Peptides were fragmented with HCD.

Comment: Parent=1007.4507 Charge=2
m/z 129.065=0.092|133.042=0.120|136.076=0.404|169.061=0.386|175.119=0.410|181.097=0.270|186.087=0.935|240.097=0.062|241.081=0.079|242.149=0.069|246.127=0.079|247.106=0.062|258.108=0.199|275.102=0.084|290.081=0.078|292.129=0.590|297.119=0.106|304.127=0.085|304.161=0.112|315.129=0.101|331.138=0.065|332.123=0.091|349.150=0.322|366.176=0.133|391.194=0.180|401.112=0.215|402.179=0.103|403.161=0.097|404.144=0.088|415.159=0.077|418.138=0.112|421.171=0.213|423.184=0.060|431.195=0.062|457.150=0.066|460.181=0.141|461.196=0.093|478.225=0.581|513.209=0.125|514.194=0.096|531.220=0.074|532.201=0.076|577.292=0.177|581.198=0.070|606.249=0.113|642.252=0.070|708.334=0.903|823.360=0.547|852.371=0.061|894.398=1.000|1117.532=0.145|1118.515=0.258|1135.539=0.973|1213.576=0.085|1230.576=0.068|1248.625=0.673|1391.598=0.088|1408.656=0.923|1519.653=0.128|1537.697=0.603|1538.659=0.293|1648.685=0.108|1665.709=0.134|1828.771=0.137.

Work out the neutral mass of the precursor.
Subtract 1.00728 from the m/z and multiply the result by 2: 2012.887 Da.

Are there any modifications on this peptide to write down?
Yes. On the peptide: carbamidomethylation on C6.

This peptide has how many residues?
Length: 17 residues.

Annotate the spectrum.
175.12 y(1) +R, 304.16 y(2) +E, 391.19 y(3) +S, 478.23 y(4) +S, 577.29 y(5) +V, 708.33 y(6) +M, 823.36 y(7) +D, 894.40 y(8) +A, 1135.54 y(10) +QL, 1248.63 y(11) +L, 1408.66 y(12) +C(+57.02), 1537.70 y(13) +E, 186.09 b(2) +GQ, 349.15 b(3) +Y, 606.25 b(5) +QE, 461.20 y(4)-NH3, 1117.53 y(10)-H2O, 1118.52 y(10)-NH3, 169.06 b(2)-NH3, 331.14 b(3)-H2O, 332.12 b(3)-NH3, 460.18 b(4)-NH3, 1519.65 b(13)-NH3, 240.10 internal QE-H2O, 242.15 internal LQ, 258.11 internal QE, 290.08 internal EC(+57.02), 292.13 internal QY, 402.18 internal C(+57.02)LQ, 403.16 internal EC(+57.02)L, 418.14 internal QEC(+57.02), 421.17 internal YQE, 431.20 internal LADM, 531.22 internal QEC(+57.02)L, 581.20 internal YQEC(+57.02), 133.04 imm(C(cam)), 136.08 imm(Y)

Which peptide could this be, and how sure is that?
- GQYQEC(+57.02)LQLADMVSSER (prob. 99%)

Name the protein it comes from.
Nuclear pore complex protein Nup107 (NUP107, P57740), residues 869 to 885.

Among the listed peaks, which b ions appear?
b2, b3 and b5.

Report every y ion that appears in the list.
y1, y2, y3, y4, y5, y6, y7, y8, y10, y11, y12 and y13.

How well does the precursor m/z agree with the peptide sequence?
Since the calculated m/z is 1007.4539, the error works out to -3.1 ppm.